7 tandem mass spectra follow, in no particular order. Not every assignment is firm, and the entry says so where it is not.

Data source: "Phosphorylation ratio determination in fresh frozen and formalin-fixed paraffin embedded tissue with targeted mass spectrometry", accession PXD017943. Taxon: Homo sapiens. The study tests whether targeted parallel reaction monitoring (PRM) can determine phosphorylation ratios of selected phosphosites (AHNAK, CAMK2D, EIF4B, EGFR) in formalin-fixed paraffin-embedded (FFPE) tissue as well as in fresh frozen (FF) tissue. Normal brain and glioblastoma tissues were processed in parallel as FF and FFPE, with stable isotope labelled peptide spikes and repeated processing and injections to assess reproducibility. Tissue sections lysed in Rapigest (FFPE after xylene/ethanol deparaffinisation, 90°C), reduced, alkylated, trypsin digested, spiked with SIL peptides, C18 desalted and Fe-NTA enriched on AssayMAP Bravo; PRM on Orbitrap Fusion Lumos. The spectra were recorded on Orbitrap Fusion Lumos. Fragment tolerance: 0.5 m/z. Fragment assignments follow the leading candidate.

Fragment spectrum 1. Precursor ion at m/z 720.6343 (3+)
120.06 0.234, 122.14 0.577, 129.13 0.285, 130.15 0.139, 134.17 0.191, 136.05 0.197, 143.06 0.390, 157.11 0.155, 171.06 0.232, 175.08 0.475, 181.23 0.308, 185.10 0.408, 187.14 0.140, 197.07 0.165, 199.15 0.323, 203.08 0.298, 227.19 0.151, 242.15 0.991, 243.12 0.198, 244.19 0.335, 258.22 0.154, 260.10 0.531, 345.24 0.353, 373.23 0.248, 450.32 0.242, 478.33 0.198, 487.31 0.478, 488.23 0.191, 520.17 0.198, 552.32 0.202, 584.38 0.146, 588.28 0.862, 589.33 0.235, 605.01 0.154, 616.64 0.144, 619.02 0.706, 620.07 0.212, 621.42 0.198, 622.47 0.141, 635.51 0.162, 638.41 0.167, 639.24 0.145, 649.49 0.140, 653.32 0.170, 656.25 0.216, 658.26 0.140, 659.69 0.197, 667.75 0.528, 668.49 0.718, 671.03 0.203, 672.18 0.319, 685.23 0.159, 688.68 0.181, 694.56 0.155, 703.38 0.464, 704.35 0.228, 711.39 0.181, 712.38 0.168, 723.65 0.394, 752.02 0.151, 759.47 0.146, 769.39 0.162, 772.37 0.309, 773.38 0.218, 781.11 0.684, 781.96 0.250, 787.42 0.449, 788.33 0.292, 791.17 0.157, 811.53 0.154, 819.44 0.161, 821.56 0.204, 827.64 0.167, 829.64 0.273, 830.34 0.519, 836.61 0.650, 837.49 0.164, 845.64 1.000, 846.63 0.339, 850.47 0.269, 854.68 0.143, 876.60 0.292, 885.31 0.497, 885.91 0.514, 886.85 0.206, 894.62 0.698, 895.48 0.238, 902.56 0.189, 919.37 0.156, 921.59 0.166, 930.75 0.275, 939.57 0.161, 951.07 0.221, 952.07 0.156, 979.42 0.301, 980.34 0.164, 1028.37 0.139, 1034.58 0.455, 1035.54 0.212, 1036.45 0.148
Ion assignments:
  175.08 y1 +R
  487.31 y4 +PSQ
  244.19 y4++
  588.28 y5 +T
  703.38 y6 +D
  850.47 y7 +F
  1034.58 y9 +PS
  772.37 y13++
  894.62 y15++ +ED
  951.07 y16++ +L
  979.42 y17++ +G
  203.08 b2 +DS
  260.10 b3 +G
  373.23 b4 +L
  830.34 b8
  885.91 b16++
  157.11 y1-H2O
  185.10 b2-H2O
  120.06 imm F
  488.23 y4 isotope
  589.33 y5 isotope
  704.35 y6 isotope
  1035.54 y9 isotope
Proposed sequence: DSGLEDGRES(ph)PSFDTPSQR
Match confidence: probable
Runners-up: n/a
Theoretical neutral mass: 2158.8804 Da
From protein: Sodium-driven chloride bicarbonate exchanger (SLC4A10, Q6U841)
Position in protein: 80-98
Taxon: Homo sapiens

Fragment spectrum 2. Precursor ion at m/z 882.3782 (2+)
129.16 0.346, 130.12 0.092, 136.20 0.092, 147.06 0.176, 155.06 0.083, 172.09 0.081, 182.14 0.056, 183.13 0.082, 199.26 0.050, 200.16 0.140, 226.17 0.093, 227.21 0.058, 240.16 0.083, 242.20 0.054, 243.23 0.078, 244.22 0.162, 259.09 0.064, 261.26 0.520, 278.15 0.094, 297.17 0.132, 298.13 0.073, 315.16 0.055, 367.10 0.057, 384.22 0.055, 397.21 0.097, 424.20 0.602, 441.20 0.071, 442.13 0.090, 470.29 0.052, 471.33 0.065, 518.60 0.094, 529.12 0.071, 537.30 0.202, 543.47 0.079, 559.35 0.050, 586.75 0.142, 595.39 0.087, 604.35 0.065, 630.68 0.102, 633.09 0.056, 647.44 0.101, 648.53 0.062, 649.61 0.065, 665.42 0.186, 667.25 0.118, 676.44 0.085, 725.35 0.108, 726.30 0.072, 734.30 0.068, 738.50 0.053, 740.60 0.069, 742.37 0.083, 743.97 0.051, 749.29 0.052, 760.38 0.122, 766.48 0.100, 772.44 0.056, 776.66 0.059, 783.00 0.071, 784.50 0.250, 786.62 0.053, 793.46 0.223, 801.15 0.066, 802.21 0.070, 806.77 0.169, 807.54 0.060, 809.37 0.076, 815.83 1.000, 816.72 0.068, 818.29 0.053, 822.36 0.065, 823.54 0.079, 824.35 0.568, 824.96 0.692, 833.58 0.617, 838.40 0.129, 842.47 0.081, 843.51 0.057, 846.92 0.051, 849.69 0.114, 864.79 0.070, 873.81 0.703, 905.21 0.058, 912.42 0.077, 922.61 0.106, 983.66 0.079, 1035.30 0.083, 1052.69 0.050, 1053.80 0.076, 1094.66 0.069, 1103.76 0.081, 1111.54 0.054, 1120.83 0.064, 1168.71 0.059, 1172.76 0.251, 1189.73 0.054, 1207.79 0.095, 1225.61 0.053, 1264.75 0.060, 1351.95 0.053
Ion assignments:
  147.06 y1 +K
  261.26 y2 +N
  424.20 y3 +Y
  537.30 y4 +L
  665.42 y5 +Q
  793.46 y6 +K
  922.61 y7 +E
  725.35 y12++
  783.00 y13++ +D
  200.16 b2 +QA
  315.16 b3 +D
  129.16 y1-H2O
  243.23 y2-H2O
  244.22 y2-NH3
  647.44 y5-H2O
  604.35 y10-H3PO4++
  1264.75 y11-H3PO4
  676.44 y12-H3PO4++
  182.14 b2-H2O
  183.13 b2-NH3
  297.17 b3-H2O
  384.22 b4-H2O
  441.20 b5-H2O
  442.13 b5-NH3
  529.12 b6-NH3
  824.35 b8-H2O
  760.38 b14-H3PO4++
  172.09 a2
  833.58 p-H3PO4++
  873.81 p-H2O++
  136.20 imm Y
Proposed sequence: QADSGSS(ph)EEKQLYNK
Match confidence: favoured
Runners-up: QADSGS(ph)SEEKQLYNK - outside chance
From protein: Osteopontin (SPP1, P10451)
Position in protein: 21-35
Taxon: Homo sapiens

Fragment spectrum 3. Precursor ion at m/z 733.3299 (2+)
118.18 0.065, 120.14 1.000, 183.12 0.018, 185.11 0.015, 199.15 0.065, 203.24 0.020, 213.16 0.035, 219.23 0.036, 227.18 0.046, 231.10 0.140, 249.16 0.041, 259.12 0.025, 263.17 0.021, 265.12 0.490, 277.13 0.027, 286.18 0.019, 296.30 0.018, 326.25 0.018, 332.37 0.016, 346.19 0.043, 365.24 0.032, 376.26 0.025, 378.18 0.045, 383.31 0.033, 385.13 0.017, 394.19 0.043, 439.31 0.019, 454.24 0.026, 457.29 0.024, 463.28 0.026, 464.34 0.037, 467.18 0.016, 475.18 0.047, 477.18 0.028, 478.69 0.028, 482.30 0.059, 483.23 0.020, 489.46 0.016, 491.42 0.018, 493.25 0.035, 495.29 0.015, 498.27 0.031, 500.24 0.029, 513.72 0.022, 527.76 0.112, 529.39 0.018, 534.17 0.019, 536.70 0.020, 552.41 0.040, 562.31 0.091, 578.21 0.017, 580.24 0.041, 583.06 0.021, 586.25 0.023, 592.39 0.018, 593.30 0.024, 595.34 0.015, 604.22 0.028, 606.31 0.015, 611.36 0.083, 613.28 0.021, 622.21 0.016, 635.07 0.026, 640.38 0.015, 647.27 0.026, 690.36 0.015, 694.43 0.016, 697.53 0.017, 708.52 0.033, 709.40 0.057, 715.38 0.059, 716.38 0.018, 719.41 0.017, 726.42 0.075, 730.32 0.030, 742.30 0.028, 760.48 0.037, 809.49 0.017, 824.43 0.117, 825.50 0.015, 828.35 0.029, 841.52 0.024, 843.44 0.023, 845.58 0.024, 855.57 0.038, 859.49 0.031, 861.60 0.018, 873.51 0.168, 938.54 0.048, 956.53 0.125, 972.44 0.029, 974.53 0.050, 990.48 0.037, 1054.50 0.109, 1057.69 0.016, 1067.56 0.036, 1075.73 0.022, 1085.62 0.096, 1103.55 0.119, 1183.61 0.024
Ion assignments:
  118.18 y1 +V
  265.12 y2 +F
  394.19 y3 +E
  495.29 y4 +T
  227.18 b2 +LI
  580.24 b5 +SS(ph)V
  709.40 b6 +E
  824.43 b7 +D
  376.26 y3-H2O
  383.31 b4-H3PO4
  463.28 b4-H2O
  482.30 b5-H3PO4
  562.31 b5-H2O
  611.36 b6-H3PO4
  726.42 b7-H3PO4
  873.51 b8-H3PO4
  974.53 b9-H3PO4
  1103.55 b10-H3PO4
  1183.61 b10-H2O
  199.15 a2
  552.41 a5
  1054.50 y9-H3PO4 or b9-H2O
  120.14 imm F
  483.23 b5-H3PO4 isotope
  825.50 b7 isotope
Proposed sequence: LISS(ph)VEDFTEFV
Match confidence: favoured
Runners-up: LIS(ph)SVEDFTEFV - outside chance
From protein: Tuberin (TSC2, P49815)
Position in protein: 1796-1807
Taxon: Homo sapiens

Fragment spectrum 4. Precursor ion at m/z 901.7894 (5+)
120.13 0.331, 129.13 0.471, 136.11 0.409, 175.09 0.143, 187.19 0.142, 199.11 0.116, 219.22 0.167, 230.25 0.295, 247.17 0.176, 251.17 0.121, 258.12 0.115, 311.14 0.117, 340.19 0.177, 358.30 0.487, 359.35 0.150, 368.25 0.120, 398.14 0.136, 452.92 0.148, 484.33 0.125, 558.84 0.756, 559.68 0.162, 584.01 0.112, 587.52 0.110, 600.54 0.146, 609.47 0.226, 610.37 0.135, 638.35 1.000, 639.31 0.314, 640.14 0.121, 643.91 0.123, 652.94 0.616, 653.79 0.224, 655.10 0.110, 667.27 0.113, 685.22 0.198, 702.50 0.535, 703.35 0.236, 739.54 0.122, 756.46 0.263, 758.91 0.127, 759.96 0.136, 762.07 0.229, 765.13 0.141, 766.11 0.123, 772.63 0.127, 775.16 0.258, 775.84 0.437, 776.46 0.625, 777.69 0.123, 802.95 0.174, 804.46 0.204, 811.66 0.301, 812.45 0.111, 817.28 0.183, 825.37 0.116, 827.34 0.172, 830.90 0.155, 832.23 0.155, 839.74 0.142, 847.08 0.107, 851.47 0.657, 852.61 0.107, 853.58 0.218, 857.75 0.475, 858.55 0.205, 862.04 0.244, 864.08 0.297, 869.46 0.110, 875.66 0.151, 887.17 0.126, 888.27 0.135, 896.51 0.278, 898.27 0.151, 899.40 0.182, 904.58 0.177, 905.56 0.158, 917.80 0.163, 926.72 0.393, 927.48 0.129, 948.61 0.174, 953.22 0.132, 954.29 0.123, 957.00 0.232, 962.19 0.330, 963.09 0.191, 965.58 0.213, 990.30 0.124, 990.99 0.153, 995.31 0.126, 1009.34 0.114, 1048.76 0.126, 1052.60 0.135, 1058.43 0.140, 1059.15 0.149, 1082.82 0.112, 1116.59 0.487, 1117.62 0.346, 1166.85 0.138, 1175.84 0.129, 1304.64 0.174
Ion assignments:
  175.09 y1 +R
  484.33 y4 +GHD
  638.35 y6 +PG
  904.58 y8 +EH
  452.92 y8++
  1116.59 y10 +PD
  558.84 y10++
  609.47 y11++ +T
  1304.64 y12 +S
  652.94 y12++
  702.50 y13++ +V
  775.84 y14++ +F
  857.75 y15++ +Y
  230.25 b2 +TK
  358.30 b3 +Q
  762.07 b13++
  811.66 b14++ +V
  926.72 b16++ +TE
  1082.82 b20-H3PO4++
  1175.84 b22-H3PO4++
  862.04 b15++ or y23+++
  962.19 b17++ or y26+++
  898.27 p-H2O^5
  120.13 imm F
  136.11 imm Y
  359.35 b3 isotope
  639.31 y6 isotope
  1117.62 y10 isotope
Proposed sequence: TKQPQENTTHVEEVTEAGDS(ph)EGEQSYFVSTPDEHPGGHDR
Match confidence: outside chance
Runners-up: TKQPQENTTHVEEVTEAGDSEGEQS(ph)YFVSTPDEHPGGHDR - outside chance; TKQPQENTT(ph)HVEEVTEAGDSEGEQSYFVSTPDEHPGGHDR - outside chance; TKQPQENT(ph)THVEEVTEAGDSEGEQSYFVSTPDEHPGGHDR - outside chance
From protein: Synemin (SYNM, O15061)
Position in protein: 805-844
Taxon: Homo sapiens

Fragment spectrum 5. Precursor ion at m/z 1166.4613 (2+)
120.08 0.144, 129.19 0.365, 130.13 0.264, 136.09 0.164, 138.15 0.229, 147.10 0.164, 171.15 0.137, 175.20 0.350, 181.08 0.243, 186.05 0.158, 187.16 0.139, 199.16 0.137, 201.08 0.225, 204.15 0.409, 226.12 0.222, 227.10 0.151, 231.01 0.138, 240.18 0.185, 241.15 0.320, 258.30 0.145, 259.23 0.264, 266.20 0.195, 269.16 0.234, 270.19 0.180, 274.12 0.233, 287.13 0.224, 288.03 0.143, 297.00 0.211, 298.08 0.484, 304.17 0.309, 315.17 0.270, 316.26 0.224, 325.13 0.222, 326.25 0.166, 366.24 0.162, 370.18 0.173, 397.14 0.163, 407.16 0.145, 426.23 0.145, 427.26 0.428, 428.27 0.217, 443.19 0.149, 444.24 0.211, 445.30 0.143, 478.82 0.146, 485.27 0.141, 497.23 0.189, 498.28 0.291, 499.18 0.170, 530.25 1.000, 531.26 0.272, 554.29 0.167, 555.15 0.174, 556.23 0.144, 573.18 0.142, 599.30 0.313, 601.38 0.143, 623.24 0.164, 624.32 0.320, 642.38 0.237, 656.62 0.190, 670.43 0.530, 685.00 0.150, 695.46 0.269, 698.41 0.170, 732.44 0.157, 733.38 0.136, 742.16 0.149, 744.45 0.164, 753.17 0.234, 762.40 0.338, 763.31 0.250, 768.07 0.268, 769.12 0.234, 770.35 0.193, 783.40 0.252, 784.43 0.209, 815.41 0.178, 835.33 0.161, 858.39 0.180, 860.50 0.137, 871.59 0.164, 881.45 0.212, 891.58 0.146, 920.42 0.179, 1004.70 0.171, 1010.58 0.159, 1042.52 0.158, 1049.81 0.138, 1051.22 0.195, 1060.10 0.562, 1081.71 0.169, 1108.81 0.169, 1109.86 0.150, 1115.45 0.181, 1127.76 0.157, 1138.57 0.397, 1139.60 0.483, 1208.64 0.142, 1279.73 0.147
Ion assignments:
  175.20 y1 +R
  304.17 y2 +E
  530.25 y4 +PE
  881.45 y7 +LAS(ph)
  1010.58 y8 +E
  1139.60 y9 +E
  315.17 b2 +QW
  444.24 b3 +E
  858.39 b9
  599.30 y5-H3PO4
  670.43 y6-H3PO4
  783.40 y7-H3PO4
  1138.57 y10-H3PO4
  298.08 b2-NH3
  426.23 b3-H2O
  427.26 b3-NH3
  497.23 b4-H2O
  498.28 b4-NH3
  554.29 b5-H2O
  555.15 b5-NH3
  287.13 a2 or y2-NH3
  531.26 y4 isotope
Proposed sequence: QWEAGSAGAAS(ph)PEELAS(ph)PEER
Match confidence: probable
Runners-up: n/a
Theoretical neutral mass: 2330.9094 Da
From protein: Kelch repeat and BTB domain-containing protein 11 (KBTBD11, O94819)
Position in protein: 77-97
Taxon: Homo sapiens

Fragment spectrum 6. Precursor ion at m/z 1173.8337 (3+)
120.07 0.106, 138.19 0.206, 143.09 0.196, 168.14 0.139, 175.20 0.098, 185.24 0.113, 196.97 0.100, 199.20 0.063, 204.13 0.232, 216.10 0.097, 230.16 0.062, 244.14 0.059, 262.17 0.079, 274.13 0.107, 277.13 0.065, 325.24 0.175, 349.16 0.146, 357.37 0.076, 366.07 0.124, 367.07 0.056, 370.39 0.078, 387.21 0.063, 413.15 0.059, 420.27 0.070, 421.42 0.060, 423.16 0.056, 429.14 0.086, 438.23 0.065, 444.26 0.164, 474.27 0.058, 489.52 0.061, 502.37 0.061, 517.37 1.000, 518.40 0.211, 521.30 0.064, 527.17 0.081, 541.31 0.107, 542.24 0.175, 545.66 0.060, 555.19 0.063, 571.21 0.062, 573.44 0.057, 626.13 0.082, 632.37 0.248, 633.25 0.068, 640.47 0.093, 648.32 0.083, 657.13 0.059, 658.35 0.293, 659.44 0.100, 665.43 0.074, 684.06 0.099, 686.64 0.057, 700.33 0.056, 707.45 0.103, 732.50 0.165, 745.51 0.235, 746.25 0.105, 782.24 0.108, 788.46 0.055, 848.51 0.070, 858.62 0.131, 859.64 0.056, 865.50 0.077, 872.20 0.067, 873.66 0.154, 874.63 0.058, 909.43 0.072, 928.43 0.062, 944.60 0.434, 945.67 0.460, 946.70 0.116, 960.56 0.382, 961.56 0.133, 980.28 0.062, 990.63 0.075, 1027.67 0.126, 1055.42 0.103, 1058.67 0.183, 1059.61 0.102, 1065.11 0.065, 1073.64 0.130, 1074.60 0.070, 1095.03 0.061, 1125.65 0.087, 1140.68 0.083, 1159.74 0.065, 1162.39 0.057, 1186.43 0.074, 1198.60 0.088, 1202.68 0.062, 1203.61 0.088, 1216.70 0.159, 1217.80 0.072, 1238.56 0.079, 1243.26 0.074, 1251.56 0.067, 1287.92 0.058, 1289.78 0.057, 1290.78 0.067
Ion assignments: nothing assigned
Proposed sequence: no peptide assigned

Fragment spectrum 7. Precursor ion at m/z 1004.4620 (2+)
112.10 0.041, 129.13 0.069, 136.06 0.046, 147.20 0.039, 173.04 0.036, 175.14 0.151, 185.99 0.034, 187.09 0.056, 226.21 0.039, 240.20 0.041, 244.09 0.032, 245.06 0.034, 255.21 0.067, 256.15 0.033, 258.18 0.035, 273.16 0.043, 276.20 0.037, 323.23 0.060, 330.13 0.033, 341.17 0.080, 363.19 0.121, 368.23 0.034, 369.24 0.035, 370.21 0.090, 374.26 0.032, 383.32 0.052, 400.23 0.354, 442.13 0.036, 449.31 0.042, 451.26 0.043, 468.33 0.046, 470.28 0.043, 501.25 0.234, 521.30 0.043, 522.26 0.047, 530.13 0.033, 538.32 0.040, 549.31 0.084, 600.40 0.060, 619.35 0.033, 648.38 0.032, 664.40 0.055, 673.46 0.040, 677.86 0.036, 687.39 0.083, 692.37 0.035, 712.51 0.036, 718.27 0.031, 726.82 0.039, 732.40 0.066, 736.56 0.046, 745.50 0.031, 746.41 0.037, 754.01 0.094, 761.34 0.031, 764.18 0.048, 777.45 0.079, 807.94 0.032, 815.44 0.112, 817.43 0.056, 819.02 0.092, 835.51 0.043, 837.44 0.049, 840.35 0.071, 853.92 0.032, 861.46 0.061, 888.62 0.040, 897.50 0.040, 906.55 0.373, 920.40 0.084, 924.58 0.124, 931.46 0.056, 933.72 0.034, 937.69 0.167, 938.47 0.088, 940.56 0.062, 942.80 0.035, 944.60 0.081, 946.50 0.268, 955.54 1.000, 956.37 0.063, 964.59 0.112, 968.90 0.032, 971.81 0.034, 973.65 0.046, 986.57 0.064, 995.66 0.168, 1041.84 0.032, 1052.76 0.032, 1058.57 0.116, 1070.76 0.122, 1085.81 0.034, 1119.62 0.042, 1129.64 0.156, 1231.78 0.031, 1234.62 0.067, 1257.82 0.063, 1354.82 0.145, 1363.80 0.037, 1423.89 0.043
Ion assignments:
  175.14 y1 +R
  400.23 y3 +PQ
  501.25 y4 +T
  600.40 y5 +V
  687.39 y6 +S
  815.44 y7 +Q
  944.60 y8 +E
  1058.57 y9 +N
  1129.64 y10 +A
  1354.82 y12 +PQ
  677.86 y12++
  761.34 y13++ +S(ph)
  273.16 b3 +QGS
  383.32 y3-NH3
  255.21 b3-H2O
  368.23 b4-H2O
  369.24 b4-NH3
  470.28 b5-NH3
  861.46 b8-H2O
  245.06 a3
  955.54 p-H3PO4++
  995.66 p-H2O++
Proposed sequence: QGSITS(ph)PQANEQSVTPQR
Match confidence: secure
Runners-up: n/a
Theoretical neutral mass: 2006.9059 Da
From protein: Serine/arginine repetitive matrix protein 2 (SRRM2, Q9UQ35)
Position in protein: 852-869
Taxon: Homo sapiens